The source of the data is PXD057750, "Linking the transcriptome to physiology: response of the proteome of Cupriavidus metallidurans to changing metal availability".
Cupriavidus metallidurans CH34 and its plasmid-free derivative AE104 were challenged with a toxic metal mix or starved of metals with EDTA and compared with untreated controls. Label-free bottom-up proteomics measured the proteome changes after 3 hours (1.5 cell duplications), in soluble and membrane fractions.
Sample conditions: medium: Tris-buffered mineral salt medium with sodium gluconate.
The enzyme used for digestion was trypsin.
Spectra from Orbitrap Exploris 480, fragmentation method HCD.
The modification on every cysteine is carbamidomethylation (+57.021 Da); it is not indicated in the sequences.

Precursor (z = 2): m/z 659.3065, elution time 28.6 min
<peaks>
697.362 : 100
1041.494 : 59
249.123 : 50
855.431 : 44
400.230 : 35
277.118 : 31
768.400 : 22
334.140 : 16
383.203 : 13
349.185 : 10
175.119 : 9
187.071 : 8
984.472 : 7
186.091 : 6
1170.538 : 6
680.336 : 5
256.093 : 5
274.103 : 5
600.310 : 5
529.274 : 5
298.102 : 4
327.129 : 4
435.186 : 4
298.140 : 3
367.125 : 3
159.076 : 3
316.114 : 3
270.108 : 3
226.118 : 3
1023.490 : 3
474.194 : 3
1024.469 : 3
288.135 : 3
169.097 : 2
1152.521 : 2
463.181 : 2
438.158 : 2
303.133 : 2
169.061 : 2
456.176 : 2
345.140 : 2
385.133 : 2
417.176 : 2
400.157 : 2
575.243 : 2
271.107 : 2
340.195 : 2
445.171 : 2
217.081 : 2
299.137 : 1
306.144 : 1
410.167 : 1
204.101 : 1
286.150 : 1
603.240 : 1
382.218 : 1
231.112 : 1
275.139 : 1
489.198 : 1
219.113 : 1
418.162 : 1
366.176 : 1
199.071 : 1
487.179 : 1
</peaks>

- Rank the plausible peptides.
  FEGESAPAEPQR
Chance of being right: 0.99
Other contenders: nothing close

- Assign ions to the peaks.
  159.076 (int. SA) | 169.061 (int. EG-18) | 169.097 (int. AP) | 175.119 (y1) | 187.071 (int. EG) | 199.071 (int. ES-18) | 217.081 (int. ES) | 226.118 (int. PQ) | 249.123 (a2) | 256.093 (int. GES-18) | 274.103 (int. GES) | 277.118 (b2) | 286.150 (y2-17) | 298.102 (int. EGE-18) | 298.140 (int. PAE) | 306.144 (a3) | 316.114 (int. EGE) | 334.140 (b3) | 345.140 (int. GESA) | 349.185 (y6^2+) | 382.218 (y3-18) | 383.203 (y3-17) | 400.230 (y3) | 435.186 (a4) | 445.171 (b4-18) | 463.181 (b4) | 529.274 (y4) | 600.310 (y5) | 603.240 (b6-18) | 680.336 (y6-17) | 697.362 (y6) | 768.400 (y7) | 855.431 (y8) | 984.472 (y9) | 1023.490 (y10-18) | 1024.469 (y10-17) | 1041.494 (y10) | 1152.521 (y11-18) | 1170.538 (y11)

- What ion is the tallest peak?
  It is y6 at m/z 697.362: the last 6 residues (PAEPQR), charge 1+.

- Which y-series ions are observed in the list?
  y1, y3, y4, y5, y6, y7, y8, y9, y10 and y11.

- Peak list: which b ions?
  b2, b3 and b4.